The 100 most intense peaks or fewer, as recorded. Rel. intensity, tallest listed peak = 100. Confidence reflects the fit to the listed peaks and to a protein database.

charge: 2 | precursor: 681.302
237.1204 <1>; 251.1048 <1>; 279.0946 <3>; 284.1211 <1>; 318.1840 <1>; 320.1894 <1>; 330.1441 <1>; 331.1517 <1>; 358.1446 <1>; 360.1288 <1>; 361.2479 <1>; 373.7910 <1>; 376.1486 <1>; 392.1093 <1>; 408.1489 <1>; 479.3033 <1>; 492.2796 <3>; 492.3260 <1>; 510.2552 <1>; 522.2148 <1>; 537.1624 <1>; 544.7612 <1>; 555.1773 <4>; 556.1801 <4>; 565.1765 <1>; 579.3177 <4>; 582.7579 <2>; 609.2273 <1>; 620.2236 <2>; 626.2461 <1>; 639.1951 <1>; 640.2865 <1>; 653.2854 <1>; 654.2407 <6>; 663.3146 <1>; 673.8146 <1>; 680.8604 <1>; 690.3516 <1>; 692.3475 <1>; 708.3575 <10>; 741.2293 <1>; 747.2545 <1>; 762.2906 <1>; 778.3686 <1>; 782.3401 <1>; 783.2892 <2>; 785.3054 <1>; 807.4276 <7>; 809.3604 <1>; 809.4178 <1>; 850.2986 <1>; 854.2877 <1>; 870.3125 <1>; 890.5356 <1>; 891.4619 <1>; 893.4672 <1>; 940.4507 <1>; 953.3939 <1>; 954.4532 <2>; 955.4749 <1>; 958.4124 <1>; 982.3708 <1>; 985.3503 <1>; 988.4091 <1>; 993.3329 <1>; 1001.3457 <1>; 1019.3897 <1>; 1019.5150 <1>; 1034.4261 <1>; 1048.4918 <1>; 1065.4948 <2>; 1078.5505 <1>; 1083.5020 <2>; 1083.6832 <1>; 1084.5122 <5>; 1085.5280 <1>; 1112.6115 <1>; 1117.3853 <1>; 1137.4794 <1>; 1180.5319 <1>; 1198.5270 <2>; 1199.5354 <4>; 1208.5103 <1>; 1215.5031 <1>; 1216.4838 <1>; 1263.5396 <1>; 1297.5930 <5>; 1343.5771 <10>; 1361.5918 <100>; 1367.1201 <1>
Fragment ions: 361.25: y2; 492.28: y3; 579.32: y4; 708.36: y5; 807.43: y6; 954.45: y7; 1083.50: y8; 1198.53: y9; 279.09: b2; 555.18: b4; 654.24: b5; 783.29: b6; 870.31: b7; 1001.35: b8; 1215.50: b9; 690.35: y5-H2O; 1065.49: y8-H2O; 1180.53: y9-H2O; 537.16: b4-H2O; 251.10: a2; 626.25: a5; 1361.59: precursor; 392.11: DEM[Oxidation] internal
Possible identities:
1) YDEM[Oxidation]VESMK[hydroxyisobutyryl]K (confidence 90%)
Calculated monoisotopic mass: 1360.5891 Da | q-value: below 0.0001 | Protein: 14-3-3 protein epsilon (Ywhae, P62259) | Protein positions: 20-29 | Order not shown by the fragments: none

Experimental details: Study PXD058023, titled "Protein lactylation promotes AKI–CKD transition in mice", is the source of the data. Organism of origin: Mus musculus. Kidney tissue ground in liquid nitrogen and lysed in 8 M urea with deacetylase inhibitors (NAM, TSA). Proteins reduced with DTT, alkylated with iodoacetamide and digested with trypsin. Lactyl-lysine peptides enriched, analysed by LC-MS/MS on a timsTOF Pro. The sample: material: kidney. Proteolysis: trypsin. Instrument: timsTOF Pro. Charge deconvolution was applied to those fragments whose charge was readable.